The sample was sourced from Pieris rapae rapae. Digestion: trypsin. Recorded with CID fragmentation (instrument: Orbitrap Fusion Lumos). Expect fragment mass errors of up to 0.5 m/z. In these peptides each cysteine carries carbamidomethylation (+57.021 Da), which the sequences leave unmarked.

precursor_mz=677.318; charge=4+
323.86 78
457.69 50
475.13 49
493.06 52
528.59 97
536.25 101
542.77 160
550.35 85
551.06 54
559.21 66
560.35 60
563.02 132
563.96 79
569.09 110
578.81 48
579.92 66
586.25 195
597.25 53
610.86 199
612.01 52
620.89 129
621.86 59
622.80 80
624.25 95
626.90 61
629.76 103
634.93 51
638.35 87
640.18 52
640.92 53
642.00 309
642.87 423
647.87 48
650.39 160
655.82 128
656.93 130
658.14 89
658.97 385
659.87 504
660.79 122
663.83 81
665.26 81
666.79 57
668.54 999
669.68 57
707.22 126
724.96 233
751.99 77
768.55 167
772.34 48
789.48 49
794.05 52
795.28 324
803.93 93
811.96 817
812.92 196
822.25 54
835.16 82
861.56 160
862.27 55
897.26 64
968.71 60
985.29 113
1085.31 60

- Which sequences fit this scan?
  * YCIDKYAAVSSLDGTYKTTYCAR: secure

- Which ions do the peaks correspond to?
  457.69: b7^2; 542.77: b9^2; 569.09: y4; 586.25: b10^2; 610.86: y10^2; 620.89: b11-H2O^2; 629.76: b11^2; 668.54: y11^2; 724.96: y12^2; 768.55: y13^2; 772.34: b14^2; 795.28: y21^3; 811.96: y14^2; 861.56: y15^2; 968.71: b17^2; 985.29: b8

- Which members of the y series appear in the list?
  y4, y10, y11, y12, y13, y14, y15 and y21.

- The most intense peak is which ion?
  Identity of m/z 668.54: y11^2 - the last 11 residues (DGTYKTTYCAR), charge 2+.

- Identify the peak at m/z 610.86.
  The m/z 610.86 peak is y10^2, meaning the last 10 residues (GTYKTTYCAR), charge 2+.

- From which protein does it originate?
  Uncharacterized protein (PIBRA_LOCUS14306, A0A9P0U064, Pieris brassicae), residues 153 to 175; it is shared, with other genes numbering 2.